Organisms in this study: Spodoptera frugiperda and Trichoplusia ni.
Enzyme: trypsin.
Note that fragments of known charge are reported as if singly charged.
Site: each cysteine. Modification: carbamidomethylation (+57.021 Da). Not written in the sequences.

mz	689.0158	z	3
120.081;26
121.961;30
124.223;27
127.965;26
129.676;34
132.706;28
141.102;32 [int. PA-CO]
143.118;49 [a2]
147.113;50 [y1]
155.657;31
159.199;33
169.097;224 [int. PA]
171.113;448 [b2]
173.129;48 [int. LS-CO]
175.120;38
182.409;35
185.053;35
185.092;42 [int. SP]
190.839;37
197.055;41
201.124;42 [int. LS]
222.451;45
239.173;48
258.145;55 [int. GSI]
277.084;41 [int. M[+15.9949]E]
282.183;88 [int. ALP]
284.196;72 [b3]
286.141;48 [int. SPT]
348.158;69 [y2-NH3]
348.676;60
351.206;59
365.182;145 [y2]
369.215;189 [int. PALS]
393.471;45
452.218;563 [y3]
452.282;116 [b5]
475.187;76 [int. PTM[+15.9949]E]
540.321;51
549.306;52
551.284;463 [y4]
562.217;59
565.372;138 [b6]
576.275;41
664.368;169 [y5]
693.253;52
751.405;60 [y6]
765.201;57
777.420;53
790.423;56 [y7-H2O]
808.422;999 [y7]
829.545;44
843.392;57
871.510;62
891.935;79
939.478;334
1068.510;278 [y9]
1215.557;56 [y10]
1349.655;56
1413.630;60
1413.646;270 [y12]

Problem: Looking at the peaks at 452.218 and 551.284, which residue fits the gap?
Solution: Spacing 99.066 -> valine (V), residue mass 99.068.

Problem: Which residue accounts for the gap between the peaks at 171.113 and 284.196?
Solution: They sit 113.083 apart, and that matches leucine or isoleucine (L/I) (residue mass 113.084).

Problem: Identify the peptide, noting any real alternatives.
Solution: VALPALSPTM[+15.9949]EMGSIVSW[+31.9898]K
Certainty: fairly high
Could also be: -

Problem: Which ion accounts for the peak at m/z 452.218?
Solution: The ion observed at m/z 452.218 is y3. It represents the last 3 residues (SWK), charge 1+.

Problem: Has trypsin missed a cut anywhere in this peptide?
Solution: It has none.